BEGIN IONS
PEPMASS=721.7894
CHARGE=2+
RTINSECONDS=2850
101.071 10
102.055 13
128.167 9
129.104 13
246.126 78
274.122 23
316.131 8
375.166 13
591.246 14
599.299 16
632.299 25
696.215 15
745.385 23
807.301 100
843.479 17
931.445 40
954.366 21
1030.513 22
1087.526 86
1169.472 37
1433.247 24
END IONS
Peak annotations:
  807.301 y7
  954.366 y8 +F
  1169.472 y10 +TN
  274.122 b2 +C[Carbamidomethyl]L
  375.166 b3 +T
  246.126 a2
  102.055 imm. E
Likeliest peptide: C[Carbamidomethyl]LTNFGGDNC[Carbamidomethyl]ER
Probability correct: 90%
PTMs: carbamidomethylation on C1 and carbamidomethylation on C10 | Chemical formula: C56H87N19O22S2 | Calculated mass: 1441.5714 Da | Error: -5.0 ppm | Intensity explained: 47% | Order not shown by the fragments: C1-L2, G6-R12

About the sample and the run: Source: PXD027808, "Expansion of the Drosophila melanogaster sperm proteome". The material is from Drosophila melanogaster. Recorded for this sample: strain: w1118; material: sperm from seminal vesicles; time: 7 days old; medium: cornmeal medium. Protease: trypsin. Instrument for these spectra: Q Exactive.